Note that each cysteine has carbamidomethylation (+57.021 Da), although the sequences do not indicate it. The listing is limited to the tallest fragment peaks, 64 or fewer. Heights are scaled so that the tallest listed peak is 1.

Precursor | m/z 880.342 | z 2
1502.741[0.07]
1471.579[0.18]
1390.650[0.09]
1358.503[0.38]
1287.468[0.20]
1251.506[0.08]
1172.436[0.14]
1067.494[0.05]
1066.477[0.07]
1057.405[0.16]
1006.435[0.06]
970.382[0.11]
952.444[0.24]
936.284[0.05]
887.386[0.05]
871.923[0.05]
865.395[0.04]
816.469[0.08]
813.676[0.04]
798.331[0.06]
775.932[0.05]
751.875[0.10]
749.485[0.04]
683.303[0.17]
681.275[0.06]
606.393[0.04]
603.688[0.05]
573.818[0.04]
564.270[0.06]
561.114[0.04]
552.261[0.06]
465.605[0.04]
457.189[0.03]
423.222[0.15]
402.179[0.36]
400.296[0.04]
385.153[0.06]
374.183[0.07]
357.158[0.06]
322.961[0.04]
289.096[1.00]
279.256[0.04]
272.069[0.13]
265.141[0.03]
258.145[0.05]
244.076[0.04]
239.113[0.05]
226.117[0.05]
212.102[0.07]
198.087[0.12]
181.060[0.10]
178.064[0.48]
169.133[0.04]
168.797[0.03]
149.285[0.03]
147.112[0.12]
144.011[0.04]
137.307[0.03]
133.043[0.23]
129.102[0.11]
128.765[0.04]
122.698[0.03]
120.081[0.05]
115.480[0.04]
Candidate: CQIADDSGDDMEFEK
Certainty: 0.99
Other contenders: nothing close
Formula: C70H106N18O31S2
Calculated monoisotopic mass: 1758.6713 Da
Backbone bonds with an ion: 12 of 14
Source protein: Gelsolin, cytoplasmic-like (LOC116290617, A0A6P8HEW3)
Location: 227-241
Observed mass: 1758.669 Da
Order not shown by the fragments: C1-Q2, F13-E14
What each peak is: [(120.081, "imm. F"), (129.102, "y1-H2O"), (133.043, "a1"), (147.112, "y1"), (258.145, "y2-H2O"), (272.069, "b2-NH3"), (289.096, "b2"), (374.183, "a3"), (385.153, "b3-NH3"), (402.179, "b3"), (423.222, "y3"), (457.189, "y7 2+"), (552.261, "y4"), (683.303, "y5"), (798.331, "y6"), (970.382, "y8"), (1057.405, "y9"), (1172.436, "y10"), (1287.468, "y11"), (1358.503, "y12"), (1471.579, "y13")]

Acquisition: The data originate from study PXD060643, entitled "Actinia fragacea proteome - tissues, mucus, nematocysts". The material is from Actinia fragacea. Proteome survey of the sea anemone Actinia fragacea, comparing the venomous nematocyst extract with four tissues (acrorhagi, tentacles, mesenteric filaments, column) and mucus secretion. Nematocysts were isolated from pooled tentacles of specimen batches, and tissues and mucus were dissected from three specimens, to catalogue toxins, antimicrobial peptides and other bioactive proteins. The digest was prepared with trypsin. Spectra from Q Exactive HF.